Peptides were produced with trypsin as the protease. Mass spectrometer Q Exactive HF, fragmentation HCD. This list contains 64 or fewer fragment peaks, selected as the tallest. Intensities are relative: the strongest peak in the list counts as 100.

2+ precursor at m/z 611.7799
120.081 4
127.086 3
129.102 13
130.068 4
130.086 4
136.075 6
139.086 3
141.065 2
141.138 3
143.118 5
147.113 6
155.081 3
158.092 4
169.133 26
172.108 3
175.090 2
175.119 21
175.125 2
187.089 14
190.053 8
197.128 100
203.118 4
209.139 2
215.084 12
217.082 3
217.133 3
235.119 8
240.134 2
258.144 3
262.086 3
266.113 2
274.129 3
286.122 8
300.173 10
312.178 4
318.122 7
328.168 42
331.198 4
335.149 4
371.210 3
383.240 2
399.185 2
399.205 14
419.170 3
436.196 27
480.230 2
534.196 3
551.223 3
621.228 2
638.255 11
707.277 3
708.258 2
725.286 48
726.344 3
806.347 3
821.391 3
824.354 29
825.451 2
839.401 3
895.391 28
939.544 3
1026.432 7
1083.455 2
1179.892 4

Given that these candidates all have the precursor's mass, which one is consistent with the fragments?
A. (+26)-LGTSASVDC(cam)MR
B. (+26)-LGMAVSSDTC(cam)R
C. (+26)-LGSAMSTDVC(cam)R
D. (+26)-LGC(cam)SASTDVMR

The answer is (+26)-LGMAVSSDTC(cam)R, option B. Ion types: b and y; matched: 4 for A, 13 for B, 5 for C and 4 for D.

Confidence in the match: high, 90%
Peak labels: {"y1-NH3": 158.092, "a2": 169.133, "y1": 175.119, "b2": 197.128, "int. DT": 217.082, "int. AVS-H2O": 240.134, "int. AVS": 258.144, "int. TC(cam)": 262.086, "a3": 300.173, "y2-NH3": 318.122, "b3": 328.168, "y2": 335.149, "a4": 371.210, "b4": 399.205, "y3-NH3": 419.170, "y3": 436.196, "y4-NH3": 534.196, "y4": 551.223, "y5-NH3": 621.228, "y5": 638.255, "y6-H2O": 707.277, "y6-NH3": 708.258, "y6": 725.286, "y7-H2O": 806.347, "y7": 824.354, "y8": 895.391, "y9": 1026.432, "y10": 1083.455}